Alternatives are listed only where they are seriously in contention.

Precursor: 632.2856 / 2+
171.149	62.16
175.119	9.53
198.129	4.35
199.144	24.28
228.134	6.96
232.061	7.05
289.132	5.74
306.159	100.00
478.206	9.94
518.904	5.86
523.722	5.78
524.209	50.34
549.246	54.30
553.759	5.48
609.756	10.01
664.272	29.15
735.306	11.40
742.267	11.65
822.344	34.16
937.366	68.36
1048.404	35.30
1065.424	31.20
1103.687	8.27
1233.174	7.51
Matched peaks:
306.159 y2
937.366 y9
171.149 a2
549.246 y5
524.209 y10-H2O++
1048.404 y10-NH3
822.344 y8
1065.424 y10
664.272 y6
199.144 b2
735.306 y7
478.206 y4
175.119 y1
228.134 internal VQ
289.132 y2-NH3
Likeliest peptide: VVQN(+0.98)SADAGDMR (0.99)
Modified residues: deamidation on N4 | Matched intensity: 89% | Bonds covered: 9 of 11 | Observed mass: 1262.557 Da | Order not fixed by the main ion series: G9-D10

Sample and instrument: Sampled organism(s): Homo sapiens. Proteins were proteolysed with trypsin. Method used for fragmentation: HCD.